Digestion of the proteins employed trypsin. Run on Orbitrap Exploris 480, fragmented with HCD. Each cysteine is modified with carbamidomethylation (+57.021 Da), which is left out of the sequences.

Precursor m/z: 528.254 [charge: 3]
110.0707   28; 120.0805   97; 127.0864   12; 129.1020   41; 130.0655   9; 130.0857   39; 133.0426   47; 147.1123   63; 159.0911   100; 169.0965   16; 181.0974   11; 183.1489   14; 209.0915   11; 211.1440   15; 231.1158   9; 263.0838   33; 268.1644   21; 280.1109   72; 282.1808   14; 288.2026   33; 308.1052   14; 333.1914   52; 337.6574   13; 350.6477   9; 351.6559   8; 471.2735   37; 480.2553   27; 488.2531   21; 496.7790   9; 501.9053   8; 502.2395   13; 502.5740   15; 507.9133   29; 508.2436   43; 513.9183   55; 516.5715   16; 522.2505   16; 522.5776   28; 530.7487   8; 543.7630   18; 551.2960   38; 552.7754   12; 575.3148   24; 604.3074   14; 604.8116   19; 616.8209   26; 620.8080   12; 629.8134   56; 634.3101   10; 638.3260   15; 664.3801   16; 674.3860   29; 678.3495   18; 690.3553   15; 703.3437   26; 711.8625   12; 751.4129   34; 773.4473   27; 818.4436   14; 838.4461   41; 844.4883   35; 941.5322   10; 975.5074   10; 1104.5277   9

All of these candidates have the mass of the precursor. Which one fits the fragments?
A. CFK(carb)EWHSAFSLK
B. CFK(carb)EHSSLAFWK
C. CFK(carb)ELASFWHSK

B: CFK(carb)EHSSLAFWK.

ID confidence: very likely, 90%
Ion assignments: [(147.1123, "y1"), (333.1914, "y2"), (480.2553, "y3"), (551.2960, "y4"), (664.3801, "y5"), (751.4129, "y6"), (838.4461, "y7"), (975.5074, "y8"), (488.2531, "y8++"), (552.7754, "y9++"), (638.3260, "y10++"), (711.8625, "y11++"), (308.1052, "b2"), (129.1020, "y1-H2O"), (130.0857, "y1-NH3"), (629.8134, "y10-NH3++"), (703.3437, "y11-NH3++"), (133.0426, "a1"), (280.1109, "a2"), (522.2505, "p-H2O+++"), (522.5776, "p-NH3+++"), (110.0707, "imm. H"), (120.0805, "imm. F"), (159.0911, "imm. W")]